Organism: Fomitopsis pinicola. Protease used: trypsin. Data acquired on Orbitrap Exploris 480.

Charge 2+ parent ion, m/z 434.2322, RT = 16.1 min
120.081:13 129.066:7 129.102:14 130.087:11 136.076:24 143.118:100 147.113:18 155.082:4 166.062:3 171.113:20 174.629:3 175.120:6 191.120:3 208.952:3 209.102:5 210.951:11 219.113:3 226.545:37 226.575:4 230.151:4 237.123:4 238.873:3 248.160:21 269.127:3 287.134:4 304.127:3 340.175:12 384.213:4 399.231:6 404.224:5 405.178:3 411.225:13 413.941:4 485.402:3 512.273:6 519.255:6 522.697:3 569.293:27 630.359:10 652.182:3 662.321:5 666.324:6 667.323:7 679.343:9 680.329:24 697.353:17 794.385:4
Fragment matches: 147.11 is y(1), 248.16 is y(2), 411.23 is y(3), 512.27 is y(4), 569.29 is y(5), 697.35 is y(6), 171.11 is b(2), 129.10 is y(1)-H2O, 130.09 is y(1)-NH3, 230.15 is y(2)-H2O, 679.34 is y(6)-H2O, 680.33 is y(6)-NH3, 340.18 is y(6)-H2O 2+, 143.12 is a(2), 269.13 is internal QGT-H2O, 287.13 is internal QGT, 136.08 is immonium Y
Rank 1: GLQGTYTK
Chance of being right: 99%
Mods: none | Formula: C38H62N10O13 | Calculated monoisotopic mass: 866.4498 Da | Precursor mass error: +0.1 ppm | Matched intensity: 64% | Backbone bonds with an ion: 6 of 7 | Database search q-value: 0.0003 | Neutral mass: 866.450 Da | Order taken from the database: G1-L2